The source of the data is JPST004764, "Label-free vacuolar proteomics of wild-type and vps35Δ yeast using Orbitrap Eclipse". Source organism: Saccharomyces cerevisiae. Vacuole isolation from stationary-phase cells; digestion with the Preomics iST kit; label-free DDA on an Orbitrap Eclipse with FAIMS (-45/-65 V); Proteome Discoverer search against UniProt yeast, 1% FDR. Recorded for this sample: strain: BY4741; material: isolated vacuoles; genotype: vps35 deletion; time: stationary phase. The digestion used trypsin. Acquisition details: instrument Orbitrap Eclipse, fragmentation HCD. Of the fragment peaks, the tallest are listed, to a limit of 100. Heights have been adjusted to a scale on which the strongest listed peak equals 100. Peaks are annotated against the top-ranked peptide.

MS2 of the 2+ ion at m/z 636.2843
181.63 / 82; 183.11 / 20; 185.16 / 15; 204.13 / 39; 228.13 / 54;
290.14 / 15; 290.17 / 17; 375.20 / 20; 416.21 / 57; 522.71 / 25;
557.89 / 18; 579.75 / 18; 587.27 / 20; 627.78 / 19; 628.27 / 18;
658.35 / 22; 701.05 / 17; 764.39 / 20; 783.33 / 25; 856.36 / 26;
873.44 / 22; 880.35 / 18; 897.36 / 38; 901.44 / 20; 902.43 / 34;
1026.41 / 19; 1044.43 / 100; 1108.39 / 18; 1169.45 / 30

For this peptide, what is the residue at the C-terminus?
K, that is, lysine.

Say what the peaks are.
204.13: y2; 416.21: y4; 783.33: y7; 897.36: y8; 1044.43: y9; 522.71: y9^2; 579.75: y10^2; 228.13: b2; 375.20: b3; 856.36: b7; 880.35: y8-NH3; 1026.41: y9-H2O; 627.78: prec-NH3^2

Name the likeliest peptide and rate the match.
LNFNDDHPDGK
Chance of being right: 99%

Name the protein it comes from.
Putative Xaa-Pro aminopeptidase FRA1 (FRA1, Q07825), residues 164 to 174.

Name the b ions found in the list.
b2, b3 and b7.

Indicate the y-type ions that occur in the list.
y2, y4, y7, y8, y9 and y10.